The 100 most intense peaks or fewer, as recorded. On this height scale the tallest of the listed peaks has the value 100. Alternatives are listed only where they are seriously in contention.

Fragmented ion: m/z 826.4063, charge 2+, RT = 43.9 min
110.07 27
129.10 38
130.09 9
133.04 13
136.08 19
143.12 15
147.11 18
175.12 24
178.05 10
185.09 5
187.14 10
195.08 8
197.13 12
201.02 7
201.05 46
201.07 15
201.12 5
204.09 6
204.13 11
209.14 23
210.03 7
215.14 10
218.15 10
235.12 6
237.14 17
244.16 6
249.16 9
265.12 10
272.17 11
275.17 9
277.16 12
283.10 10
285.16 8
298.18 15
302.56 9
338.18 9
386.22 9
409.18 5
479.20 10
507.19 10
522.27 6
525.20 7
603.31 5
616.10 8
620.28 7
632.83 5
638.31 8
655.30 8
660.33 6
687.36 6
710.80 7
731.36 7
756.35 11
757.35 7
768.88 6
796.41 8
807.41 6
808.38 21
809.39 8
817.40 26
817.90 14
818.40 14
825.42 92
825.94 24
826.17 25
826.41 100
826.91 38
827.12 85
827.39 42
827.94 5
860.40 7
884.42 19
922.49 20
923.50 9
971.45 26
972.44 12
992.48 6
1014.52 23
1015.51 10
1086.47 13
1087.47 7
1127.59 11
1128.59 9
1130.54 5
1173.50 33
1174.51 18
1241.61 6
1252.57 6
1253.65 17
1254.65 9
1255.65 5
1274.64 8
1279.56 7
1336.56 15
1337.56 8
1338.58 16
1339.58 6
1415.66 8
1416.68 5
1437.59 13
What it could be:
#1 HVGDLGNVEAGGD[Carbamidomethyl]GVAK: fair, 70%
Precursor neutral mass: 1650.798 Da
Interpreted peaks:
ion	m/z
H immonium	110.07
y1-H2O	129.10
y1-NH3	130.09
y1	147.11
y2-NH3	201.12
a2	209.14
y2	218.15
b2	237.14
b4	409.18
b5	522.27
y6	603.31
y7	660.33
y8	731.36
prec-H2O^2+	817.40
prec-H2O^2+ M+1	817.90
prec-H2O^2+ M+2	818.40
y9	860.40
b10	992.48
y12	1130.54
y15	1415.66

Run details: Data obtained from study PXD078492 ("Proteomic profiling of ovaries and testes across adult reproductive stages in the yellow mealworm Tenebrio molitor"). The specimen is from Tenebrio molitor. Experimental condition: material: ovary; time: 1 days post-eclosion. Digestion enzyme: trypsin. These are HCD spectra acquired on Q Exactive HF.